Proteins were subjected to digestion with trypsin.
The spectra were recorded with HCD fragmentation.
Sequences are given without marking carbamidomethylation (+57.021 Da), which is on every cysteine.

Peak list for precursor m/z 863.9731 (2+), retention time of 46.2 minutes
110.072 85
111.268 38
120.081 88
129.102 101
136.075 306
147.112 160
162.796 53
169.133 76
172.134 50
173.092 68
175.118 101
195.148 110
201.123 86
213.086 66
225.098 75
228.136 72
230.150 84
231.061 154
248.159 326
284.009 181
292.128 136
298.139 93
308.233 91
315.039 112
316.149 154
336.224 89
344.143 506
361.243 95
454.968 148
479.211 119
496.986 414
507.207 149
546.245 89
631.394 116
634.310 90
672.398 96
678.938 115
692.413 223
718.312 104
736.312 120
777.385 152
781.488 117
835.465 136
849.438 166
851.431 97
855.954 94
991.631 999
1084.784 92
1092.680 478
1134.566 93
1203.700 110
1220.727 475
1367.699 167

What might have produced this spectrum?
N[Deamidated]DLYQTPLHLAVITK [99%]

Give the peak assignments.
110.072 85 immonium H
111.268 38 none
120.081 88 none
129.102 101 y1-18
136.075 306 immonium Y
147.112 160 y1
162.796 53 none
169.133 76 none
172.134 50 none
173.092 68 none
175.118 101 none
195.148 110 none
201.123 86 none
213.086 66 none
225.098 75 none
228.136 72 none
230.150 84 y2-18
231.061 154 b2
248.159 326 y2
284.009 181 none
292.128 136 internal YQ
298.139 93 none
308.233 91 none
315.039 112 none
316.149 154 a3
336.224 89 none
344.143 506 b3
361.243 95 y3
454.968 148 none
479.211 119 a4
496.986 414 none
507.207 149 b4
546.245 89 none
631.394 116 internal PLHLAV
634.310 90 b11^2+
672.398 96 none
678.938 115 none
692.413 223 none
718.312 104 b6-18
736.312 120 b6
777.385 152 none
781.488 117 y7
835.465 136 none
849.438 166 none
851.431 97 none
855.954 94 none
991.631 999 y9
1084.784 92 none
1092.680 478 y10
1134.566 93 none
1203.700 110 y11-17
1220.727 475 y11
1367.699 167 none

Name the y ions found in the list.
y1, y2, y3, y7, y9, y10 and y11.